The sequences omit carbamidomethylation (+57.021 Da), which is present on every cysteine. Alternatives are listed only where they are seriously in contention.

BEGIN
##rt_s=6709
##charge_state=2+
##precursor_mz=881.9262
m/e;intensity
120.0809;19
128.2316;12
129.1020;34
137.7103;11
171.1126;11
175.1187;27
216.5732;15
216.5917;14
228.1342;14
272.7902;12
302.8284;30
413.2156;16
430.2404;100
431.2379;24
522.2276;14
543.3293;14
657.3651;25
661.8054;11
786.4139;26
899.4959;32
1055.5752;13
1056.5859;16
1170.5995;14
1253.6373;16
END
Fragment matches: 430.24 = y4; 899.50 = y8; 175.12 = y1; 786.41 = y7; 657.37 = y6; 1056.59 = y10 13C; 413.22 = y4-NH3; 1170.60 = y11; 228.13 = internal NI; 543.33 = y5; 1055.58 = y10; 171.11 = internal GL
Peptide: AGLGM(ox)M(ox)DGVLENIPSAR (almost certain, 99%)
Modifications: oxidation on M5 and oxidation on M6
Share of listed intensity explained: 59%
Bonds covered: 8 of 16
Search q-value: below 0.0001
Measured neutral mass: 1761.838 Da

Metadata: Species listed for the study: Candida albicans and Proteus mirabilis HI4320. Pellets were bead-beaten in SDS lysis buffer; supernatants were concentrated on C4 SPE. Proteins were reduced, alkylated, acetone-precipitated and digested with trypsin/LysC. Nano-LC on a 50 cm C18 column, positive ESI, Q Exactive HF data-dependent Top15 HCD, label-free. The sample: strain: HI4320; medium: KBM cell culture medium; treatment: none (unconditioned medium); time: 5 h. enzyme=trypsin. The instrument in this experiment was Q Exactive HF.